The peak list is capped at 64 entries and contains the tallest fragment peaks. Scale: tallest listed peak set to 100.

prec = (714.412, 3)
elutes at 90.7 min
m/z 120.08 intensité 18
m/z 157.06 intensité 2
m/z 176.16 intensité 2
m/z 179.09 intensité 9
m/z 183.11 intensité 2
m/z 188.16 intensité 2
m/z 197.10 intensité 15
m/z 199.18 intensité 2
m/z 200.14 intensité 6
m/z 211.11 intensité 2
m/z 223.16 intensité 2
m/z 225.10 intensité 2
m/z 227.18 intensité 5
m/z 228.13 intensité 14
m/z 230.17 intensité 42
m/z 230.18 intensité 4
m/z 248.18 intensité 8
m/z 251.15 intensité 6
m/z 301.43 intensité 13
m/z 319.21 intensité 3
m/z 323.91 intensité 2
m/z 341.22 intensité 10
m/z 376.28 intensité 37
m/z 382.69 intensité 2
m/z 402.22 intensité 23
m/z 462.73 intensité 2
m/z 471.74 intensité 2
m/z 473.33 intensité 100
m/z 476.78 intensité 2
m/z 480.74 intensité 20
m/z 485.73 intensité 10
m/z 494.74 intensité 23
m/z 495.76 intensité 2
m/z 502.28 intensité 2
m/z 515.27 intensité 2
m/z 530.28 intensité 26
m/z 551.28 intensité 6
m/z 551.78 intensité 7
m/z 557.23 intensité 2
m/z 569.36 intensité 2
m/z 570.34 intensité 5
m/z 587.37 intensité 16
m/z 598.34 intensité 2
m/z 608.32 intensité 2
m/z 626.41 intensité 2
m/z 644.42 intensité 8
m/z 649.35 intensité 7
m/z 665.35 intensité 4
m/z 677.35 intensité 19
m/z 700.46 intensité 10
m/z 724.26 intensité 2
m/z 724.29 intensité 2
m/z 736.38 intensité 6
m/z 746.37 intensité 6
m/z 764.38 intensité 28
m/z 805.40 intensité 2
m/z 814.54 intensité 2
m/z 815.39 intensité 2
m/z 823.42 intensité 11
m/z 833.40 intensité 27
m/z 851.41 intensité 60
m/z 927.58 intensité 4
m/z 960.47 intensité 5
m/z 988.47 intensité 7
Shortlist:
- [+229.1629]-GDQFSSHLINLLNPK[+229.1629] (confidence 99%)
Calculated mass: 2140.2046 Da
Explained intensity: 84%
Backbone bonds with an ion: 12 of 14
Order not fixed by the main ion series: G1-D2, N10-L11
Annotated peaks: 376.28 y1, 473.33 y2, 587.37 y3, 700.46 y4, 927.58 y6, 402.22 b2, 530.28 b3, 677.35 b4, 764.38 b5, 851.41 b6, 988.47 b7, 494.74 b7++, 551.28 b8++, 569.36 y3-H2O, 570.34 y3-NH3, 746.37 b5-H2O, 833.40 b6-H2O, 485.73 b7-H2O++, 502.28 a3, 649.35 a4, 736.38 a5, 823.42 a6, 960.47 a7, 197.10 internal SH-CO, 199.18 internal LI-CO, 200.14 internal IN-CO, 223.16 internal HL-CO, 225.10 internal SH, 227.18 internal LI, 228.13 internal IN, 251.15 internal HL, 341.22 internal LIN, 120.08 imm F, 230.17 whole tag, 551.78 b8++ isotope

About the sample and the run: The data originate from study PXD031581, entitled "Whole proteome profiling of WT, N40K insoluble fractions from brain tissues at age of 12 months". Derived from Mus musculus. Proteins were proteolysed with trypsin. The measurements used Q Exactive HF as the mass spectrometer and HCD for fragmentation.